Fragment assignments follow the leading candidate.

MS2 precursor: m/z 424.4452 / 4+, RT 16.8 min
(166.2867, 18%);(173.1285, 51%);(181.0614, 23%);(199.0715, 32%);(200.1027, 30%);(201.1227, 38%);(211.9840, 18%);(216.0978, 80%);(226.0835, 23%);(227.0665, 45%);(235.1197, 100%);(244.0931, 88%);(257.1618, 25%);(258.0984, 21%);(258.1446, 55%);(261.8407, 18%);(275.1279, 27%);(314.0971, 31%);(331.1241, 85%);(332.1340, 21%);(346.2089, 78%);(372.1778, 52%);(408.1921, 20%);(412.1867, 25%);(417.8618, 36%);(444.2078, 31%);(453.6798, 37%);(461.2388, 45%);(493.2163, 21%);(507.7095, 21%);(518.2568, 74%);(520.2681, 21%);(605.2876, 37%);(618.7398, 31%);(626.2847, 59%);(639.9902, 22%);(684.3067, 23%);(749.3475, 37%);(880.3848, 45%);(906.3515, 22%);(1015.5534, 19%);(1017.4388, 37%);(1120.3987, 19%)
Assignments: internal PH = 235.1197; internal QD = 244.0931; internal SQD = 331.1241; internal SQ = 216.0978; y3 = 346.2089; y5 = 518.2568; y12^2 = 626.2847; y2-17 = 258.1446; internal PHH = 372.1778; a2 = 173.1285; y4 = 461.2388; y9 = 880.3848; b2 = 201.1227; y8 = 749.3475; y6 = 605.2876; y10 = 1017.4388; y12^3 = 417.8618; b4 = 444.2078; internal AQ = 200.1027; internal HH = 275.1279; y2-18 = 257.1618; b12^3 = 412.1867; b9-18^2 = 493.2163; b7^2 = 408.1921
Peptide candidates:
1) LSQDPHHMGSSGDAQK - confident
Mods: none | Molecular formula: C68H107N23O26S | Precursor error: +2.3 ppm | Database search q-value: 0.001 | Order taken from the database: L1-S2, Q3-D4, P5-H6, G9-S10, A14-K16

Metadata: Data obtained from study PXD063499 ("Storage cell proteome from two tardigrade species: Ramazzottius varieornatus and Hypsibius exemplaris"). The study's record names Ramazzottius varieornatus and Hypsibius exemplaris. Experimental condition: material: storage cells; treatment: starved 48 h. Digested with trypsin. MS instrument: Orbitrap Exploris 480 | fragmentation: HCD.